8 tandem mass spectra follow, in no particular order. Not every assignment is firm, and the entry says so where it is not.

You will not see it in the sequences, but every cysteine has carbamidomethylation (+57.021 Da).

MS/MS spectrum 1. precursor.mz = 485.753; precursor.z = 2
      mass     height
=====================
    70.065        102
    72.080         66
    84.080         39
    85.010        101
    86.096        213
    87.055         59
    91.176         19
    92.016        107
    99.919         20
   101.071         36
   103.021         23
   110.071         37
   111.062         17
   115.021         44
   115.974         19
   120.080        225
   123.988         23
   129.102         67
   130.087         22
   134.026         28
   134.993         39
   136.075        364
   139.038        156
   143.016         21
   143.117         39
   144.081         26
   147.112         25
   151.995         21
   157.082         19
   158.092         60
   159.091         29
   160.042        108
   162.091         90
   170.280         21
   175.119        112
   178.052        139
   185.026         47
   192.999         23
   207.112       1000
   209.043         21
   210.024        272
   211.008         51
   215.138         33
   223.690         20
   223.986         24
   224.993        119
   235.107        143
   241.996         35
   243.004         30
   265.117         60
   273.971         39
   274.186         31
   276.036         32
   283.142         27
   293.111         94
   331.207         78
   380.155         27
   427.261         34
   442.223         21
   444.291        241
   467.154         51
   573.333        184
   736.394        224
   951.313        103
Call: SFYELGVR
Posterior probability: 0.99
Lower-ranked matches: none
PTMs: none
Formula: C45H67N11O13
Calculated mass: 969.4920 Da
Matched intensity: 56%
From protein: Dipeptidase 3 (Dpep3, Q9DA79)
Explained peaks:
* 175.119 = y1 +R
* 274.186 = y2 +V
* 331.207 = y3 +G
* 444.291 = y4 +L
* 573.333 = y5 +E
* 736.394 = y6 +Y
* 235.107 = b2 +SF
* 158.092 = y1-17
* 427.261 = y4-17
* 380.155 = b3-18
* 207.112 = a2
* 265.117 = int. YE-28
* 293.111 = int. YE
* 72.080 = V immonium
* 86.096 = L/I immonium
* 120.080 = F immonium
* 136.075 = Y immonium

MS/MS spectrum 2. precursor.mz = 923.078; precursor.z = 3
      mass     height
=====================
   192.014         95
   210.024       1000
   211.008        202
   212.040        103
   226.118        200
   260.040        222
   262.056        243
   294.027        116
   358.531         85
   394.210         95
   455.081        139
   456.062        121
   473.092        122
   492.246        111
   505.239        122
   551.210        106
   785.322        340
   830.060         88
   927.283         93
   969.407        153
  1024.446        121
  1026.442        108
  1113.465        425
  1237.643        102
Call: EPAPQPTSTDVAESMISGPSPHCEDK
Posterior probability: 0.60
Lower-ranked matches: none
Explained peaks:
* 551.210 = y4
* 785.322 = y6 +PH
* 969.407 = y8 +PS
* 1026.442 = y9 +G
* 1113.465 = y10 +S
* 1024.446 = b10
* 505.239 = b5-18
* 394.210 = int. PAPQ

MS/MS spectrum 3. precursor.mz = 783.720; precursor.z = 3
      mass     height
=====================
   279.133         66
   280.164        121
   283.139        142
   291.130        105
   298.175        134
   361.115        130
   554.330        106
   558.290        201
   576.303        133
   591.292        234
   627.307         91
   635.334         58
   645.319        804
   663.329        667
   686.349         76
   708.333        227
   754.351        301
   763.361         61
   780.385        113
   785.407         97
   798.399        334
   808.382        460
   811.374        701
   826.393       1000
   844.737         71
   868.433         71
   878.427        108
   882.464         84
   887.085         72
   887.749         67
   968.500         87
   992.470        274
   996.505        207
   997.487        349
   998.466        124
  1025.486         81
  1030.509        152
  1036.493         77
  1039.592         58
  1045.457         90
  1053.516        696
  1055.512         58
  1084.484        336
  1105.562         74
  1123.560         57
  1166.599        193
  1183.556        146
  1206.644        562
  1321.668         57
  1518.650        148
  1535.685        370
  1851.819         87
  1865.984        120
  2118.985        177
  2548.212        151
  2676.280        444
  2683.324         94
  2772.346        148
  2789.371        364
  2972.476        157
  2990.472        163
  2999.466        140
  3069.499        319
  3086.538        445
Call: ARQEAQNQQVQAEATVTTM[Oxidation]TK
Posterior probability: 0.60
Lower-ranked matches: none
Explained peaks:
* 868.433 = y8
* 997.487 = y9 +E
* 798.399 = b7
* 780.385 = b7-18
* 1036.493 = b9-18

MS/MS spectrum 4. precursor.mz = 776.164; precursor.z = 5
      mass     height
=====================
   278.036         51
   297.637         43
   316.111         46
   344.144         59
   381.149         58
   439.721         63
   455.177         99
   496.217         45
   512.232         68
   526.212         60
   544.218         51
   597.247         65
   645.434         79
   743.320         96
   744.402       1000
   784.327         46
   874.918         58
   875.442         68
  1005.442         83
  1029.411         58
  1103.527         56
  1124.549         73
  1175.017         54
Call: EVEDAAQFATTDPEPAVEDIANYLYHQDPPFEVR
Posterior probability: 0.60
Lower-ranked matches: none
Explained peaks:
* 744.402 = y6
* 1124.549 = y9 +HQD
* 874.918 = y14(2+)
* 544.218 = b5
* 743.320 = b7 +AQ
* 455.177 = b4-18
* 526.212 = b5-18
* 597.247 = b6-18
* 316.111 = int. EDA
* 344.144 = int. VED
* 381.149 = int. HQD
* 512.232 = int. PAVED

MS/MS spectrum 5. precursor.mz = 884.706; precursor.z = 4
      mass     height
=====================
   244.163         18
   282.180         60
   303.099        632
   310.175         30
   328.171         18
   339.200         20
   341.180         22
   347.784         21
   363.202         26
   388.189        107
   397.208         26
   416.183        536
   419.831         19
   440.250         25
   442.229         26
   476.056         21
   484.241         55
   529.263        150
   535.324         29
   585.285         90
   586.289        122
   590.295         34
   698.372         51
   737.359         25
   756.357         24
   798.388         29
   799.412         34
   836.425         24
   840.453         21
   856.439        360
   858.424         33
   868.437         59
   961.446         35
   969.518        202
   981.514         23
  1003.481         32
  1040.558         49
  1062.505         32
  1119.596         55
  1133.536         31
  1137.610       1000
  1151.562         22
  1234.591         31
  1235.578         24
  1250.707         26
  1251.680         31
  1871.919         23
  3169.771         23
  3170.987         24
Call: [Acetyl]-MELLGSTLTATYAHPPPASASFLPAIGTITSSYK
Posterior probability: 0.90
Lower-ranked matches: none
PTMs: acetylation on the N-terminus
Formula: C161H251N37O50S
Calculated mass: 3534.7956 Da
Matched intensity: 84%
From protein: Tektin-3 (Tekt3, Q6X6Z7)
Explained peaks:
* 310.175 = y2 +YK
* 397.208 = y3 +S
* 484.241 = y4 +S
* 585.285 = y5 +T
* 698.372 = y6 +I
* 799.412 = y7 +T
* 856.439 = y8 +G
* 969.518 = y9 +I
* 1040.558 = y10 +A
* 1137.610 = y11 +P
* 1250.707 = y12 +L
* 303.099 = b2 +[Acetyl]-ME
* 416.183 = b3 +L
* 529.263 = b4 +L
* 586.289 = b5 +G
* 341.180 = y6-17(2+)
* 1119.596 = y11-18
* 756.357 = b7-18
* 388.189 = a3
* 282.180 = int. LPA
* 339.200 = int. PAIG
* 363.202 = int. PPPA
* 440.250 = int. PAIGT

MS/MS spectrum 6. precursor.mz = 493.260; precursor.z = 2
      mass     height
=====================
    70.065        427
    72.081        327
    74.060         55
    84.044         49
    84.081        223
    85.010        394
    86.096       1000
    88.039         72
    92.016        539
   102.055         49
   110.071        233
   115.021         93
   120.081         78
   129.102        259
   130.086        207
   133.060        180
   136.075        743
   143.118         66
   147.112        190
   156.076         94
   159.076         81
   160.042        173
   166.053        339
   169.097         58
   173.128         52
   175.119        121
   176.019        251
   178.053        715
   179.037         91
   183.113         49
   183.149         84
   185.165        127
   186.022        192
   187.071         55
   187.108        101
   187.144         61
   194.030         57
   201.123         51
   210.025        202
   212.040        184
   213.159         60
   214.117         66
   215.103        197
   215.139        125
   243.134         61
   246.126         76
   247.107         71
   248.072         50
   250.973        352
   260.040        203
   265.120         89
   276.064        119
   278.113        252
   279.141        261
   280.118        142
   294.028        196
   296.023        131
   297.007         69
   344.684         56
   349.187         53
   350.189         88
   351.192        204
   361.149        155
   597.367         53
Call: DCIHTVLK
Posterior probability: 0.85
Lower-ranked matches: none
PTMs: only the fixed ones
Formula: C42H72N12O13S
Calculated mass: 984.5063 Da
Matched intensity: 26%
From protein: Dynein light chain Tctex-type protein 2B (Dynlt2b, Q9CQ66)
Explained peaks:
* 147.112 = y1 +K
* 597.367 = y5
* 276.064 = b2 +DC
* 129.102 = y1-18
* 130.086 = y1-17
* 88.039 = a1
* 248.072 = a2
* 361.149 = a3
* 72.081 = V immonium
* 74.060 = T immonium
* 84.081 = K-17 immonium
* 86.096 = L/I immonium
* 110.071 = H immonium

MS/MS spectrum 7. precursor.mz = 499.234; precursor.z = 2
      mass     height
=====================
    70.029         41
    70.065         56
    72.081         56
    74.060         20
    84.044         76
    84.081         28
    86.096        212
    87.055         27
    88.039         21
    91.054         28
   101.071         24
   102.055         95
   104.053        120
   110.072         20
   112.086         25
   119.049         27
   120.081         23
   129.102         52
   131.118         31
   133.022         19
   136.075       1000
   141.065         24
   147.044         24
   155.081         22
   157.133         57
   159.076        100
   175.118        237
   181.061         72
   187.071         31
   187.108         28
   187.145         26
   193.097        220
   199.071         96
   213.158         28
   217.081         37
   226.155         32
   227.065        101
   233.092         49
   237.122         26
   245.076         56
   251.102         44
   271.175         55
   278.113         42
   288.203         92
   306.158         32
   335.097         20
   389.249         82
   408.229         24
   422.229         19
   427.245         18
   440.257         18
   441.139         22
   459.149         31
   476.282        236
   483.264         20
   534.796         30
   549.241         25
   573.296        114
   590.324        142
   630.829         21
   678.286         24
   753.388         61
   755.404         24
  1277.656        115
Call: EDYNSTLR
Posterior probability: 0.50
Lower-ranked matches: EDYNSTIR [0.50]
Explained peaks (top candidate):
* 175.118 = y1 +R
* 288.203 = y2 +L
* 389.249 = y3 +T
* 476.282 = y4 +S
* 590.324 = y5 +N
* 753.388 = y6 +Y
* 245.076 = b2 +ED
* 271.175 = y2-17
* 573.296 = y5-17
* 227.065 = b2-18
* 102.055 = a1
* 217.081 = a2
* 278.113 = int. YN
* 74.060 = T immonium
* 84.044 = E-18 immonium
* 86.096 = L/I immonium
* 87.055 = N immonium
* 88.039 = D immonium
* 112.086 = R-17 immonium
* 136.075 = Y immonium

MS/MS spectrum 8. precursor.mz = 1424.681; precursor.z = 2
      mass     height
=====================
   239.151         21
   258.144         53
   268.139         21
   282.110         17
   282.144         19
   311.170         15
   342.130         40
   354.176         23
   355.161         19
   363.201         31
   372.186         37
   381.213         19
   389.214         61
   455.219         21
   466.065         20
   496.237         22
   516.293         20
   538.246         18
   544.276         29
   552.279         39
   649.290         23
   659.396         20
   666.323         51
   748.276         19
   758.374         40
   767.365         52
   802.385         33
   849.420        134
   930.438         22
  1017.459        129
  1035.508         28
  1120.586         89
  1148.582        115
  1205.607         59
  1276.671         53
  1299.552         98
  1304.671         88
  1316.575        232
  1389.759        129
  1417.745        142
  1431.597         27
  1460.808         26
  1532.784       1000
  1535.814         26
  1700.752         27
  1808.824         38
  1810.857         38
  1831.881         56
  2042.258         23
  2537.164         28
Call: [Gln->pyro-Glu]-QRPGQGLEWIGVIDPSDSYTNYNQK
Posterior probability: 0.99
Lower-ranked matches: none
PTMs: cyclisation to pyroglutamate on the N-terminus
Formula: C126H186N34O42
Calculated mass: 2847.3464 Da
Matched intensity: 83%
Explained peaks:
* 389.214 = y3 +NQK
* 552.279 = y4 +Y
* 666.323 = y5 +N
* 767.365 = y6 +T
* 930.438 = y7 +Y
* 1017.459 = y8 +S
* 1316.575 = y11 +PSD
* 1431.597 = y12 +D
* 1700.752 = y15 +GVI
* 268.139 = b2 +[Gln->pyro-Glu]-QR
* 849.420 = b8
* 1035.508 = b9 +W
* 1148.582 = b10 +I
* 1205.607 = b11 +G
* 1304.671 = b12 +V
* 1417.745 = b13 +I
* 1532.784 = b14 +D
* 1831.881 = b17 +PSD
* 258.144 = y2-17
* 372.186 = y3-17
* 649.290 = y5-17
* 1299.552 = y11-17
* 758.374 = b14-17(2+)
* 1120.586 = a10
* 1276.671 = a12
* 1389.759 = a13

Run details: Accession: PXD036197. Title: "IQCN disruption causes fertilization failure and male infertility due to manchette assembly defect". The sample material stems from Mus musculus. The digest was prepared with trypsin. Tandem mass spectra were obtained on Q Exactive HF. Multiply charged fragments may be listed at their singly charged m/z, since the data were charge-deconvoluted.